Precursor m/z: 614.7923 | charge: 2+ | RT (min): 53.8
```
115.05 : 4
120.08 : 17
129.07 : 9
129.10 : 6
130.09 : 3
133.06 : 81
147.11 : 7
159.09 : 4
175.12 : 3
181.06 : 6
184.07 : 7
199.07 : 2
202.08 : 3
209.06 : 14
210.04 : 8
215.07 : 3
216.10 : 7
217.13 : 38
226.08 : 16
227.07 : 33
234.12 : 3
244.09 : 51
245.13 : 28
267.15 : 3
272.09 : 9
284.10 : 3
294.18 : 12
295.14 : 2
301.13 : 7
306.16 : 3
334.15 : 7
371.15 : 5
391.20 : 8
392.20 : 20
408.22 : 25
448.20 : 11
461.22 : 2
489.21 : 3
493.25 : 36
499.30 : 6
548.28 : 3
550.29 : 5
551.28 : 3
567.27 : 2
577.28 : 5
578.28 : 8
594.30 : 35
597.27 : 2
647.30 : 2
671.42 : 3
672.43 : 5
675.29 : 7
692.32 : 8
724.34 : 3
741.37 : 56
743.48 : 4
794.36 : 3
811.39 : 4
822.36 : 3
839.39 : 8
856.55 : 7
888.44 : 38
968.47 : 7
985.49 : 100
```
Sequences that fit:
1. DQPFFWNFK | 99%
Chemical formula: C62H77N13O14
Theoretical neutral mass: 1227.5713 Da
Precursor mass error: -1.0 ppm
Cleavages seen: 7 of 8
Species: Homo sapiens
Fragment assignments: {"147.11": "y1", "294.18": "y2", "408.22": "y3", "594.30": "y4", "741.37": "y5", "888.44": "y6", "985.49": "y7", "493.25": "y7²⁺", "244.09": "b2", "129.10": "y1-H2O", "130.09": "y1-NH3", "391.20": "y3-NH3", "577.28": "y4-NH3", "724.34": "y5-NH3", "968.47": "y7-NH3", "226.08": "b2-H2O", "227.07": "b2-NH3", "216.10": "a2", "217.13": "int PF-CO", "245.13": "int PF", "267.15": "int FF-CO", "295.14": "int FF", "301.13": "int WN", "306.16": "int FW-CO", "334.15": "int FW", "392.20": "int PFF", "448.20": "int FWN", "578.28": "int PFFW", "692.32": "int PFFWN", "839.39": "int PFFWNF", "120.08": "imm(F)", "159.09": "imm(W)"}

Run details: Sampled organism(s): Homo sapiens. The technique used to fragment the peptides was HCD.